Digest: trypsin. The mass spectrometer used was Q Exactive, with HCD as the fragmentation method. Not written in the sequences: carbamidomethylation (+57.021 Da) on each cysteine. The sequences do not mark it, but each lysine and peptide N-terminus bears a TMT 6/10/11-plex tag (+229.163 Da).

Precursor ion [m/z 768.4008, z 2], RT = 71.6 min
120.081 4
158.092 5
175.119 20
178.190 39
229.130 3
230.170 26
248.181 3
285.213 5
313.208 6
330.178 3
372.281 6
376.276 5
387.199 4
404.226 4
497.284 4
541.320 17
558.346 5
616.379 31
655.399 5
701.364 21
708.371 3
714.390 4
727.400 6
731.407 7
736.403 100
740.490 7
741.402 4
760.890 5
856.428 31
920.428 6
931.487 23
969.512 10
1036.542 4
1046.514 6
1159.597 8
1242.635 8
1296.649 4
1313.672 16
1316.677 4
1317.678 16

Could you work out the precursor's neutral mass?
Take the m/z, subtract 1.00728, multiply what remains by 2, and you get 1534.787 Da.

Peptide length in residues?
The peptide has 12 residues.

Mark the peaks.
175.12 → y1
404.23 → y4
616.38 → y6
731.41 → y7
931.49 → y9
1046.51 → y10
1159.60 → y11
920.43 → b6
158.09 → y1-17
229.13 → y2-17
330.18 → y3-17
387.20 → y4-17
541.32 → b3-64
741.40 → b5-64
856.43 → b6-64
969.51 → b7-64
736.40 → p-64^2
230.17 → cleaved tag

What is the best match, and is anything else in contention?
M(ox)LDAEDIVGTAR - 0.99

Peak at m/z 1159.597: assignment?
That's y11 at m/z 1159.597, in other words the last 11 residues (LDAEDIVGTAR), charge 1+.